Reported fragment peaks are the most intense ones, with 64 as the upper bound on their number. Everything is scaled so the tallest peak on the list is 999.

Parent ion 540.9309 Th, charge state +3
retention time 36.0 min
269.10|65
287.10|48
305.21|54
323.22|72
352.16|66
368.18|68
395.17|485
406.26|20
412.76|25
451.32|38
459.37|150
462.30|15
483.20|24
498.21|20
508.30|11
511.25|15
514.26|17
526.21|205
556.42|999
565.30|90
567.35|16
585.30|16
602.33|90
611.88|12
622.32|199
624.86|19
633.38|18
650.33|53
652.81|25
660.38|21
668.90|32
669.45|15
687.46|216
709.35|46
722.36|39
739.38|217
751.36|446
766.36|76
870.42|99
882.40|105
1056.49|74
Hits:
1. [+304.2071]-EMGEMHRELNA [0.99]
Modified residues: a TMTpro tag on the N-terminus
Chemical formula: C60[13C]7H110N18[15N]2O22S2
Calculated mass: 1619.7721 Da
Mass error: -0.7 ppm
Intensity explained: 37%
Cleavages seen: 8 of 10
Source protein: Epithelial cell adhesion molecule (EPCAM, P16422)
Residues: 304-314
Protein's organism: Homo sapiens
Observed mass: 1619.771 Da
Order taken from the database: E1-M2, R7-E8
Marked peaks: whole tag at 305.21 | a1 at 406.26 | b2 at 565.30 | y5-NH3 at 585.30 | y5 at 602.33 | b3 at 622.32 | b8 2+ at 652.81 | b9 2+ at 709.35 | y6-NH3 at 722.36 | y6 at 739.38 | b4 at 751.36 | b10 2+ at 766.36 | y7 at 870.42 | b5 at 882.40 | y9 at 1056.49

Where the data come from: Biological source: Homo sapiens. Proteolysis: trypsin. Spectra were acquired on Q Exactive.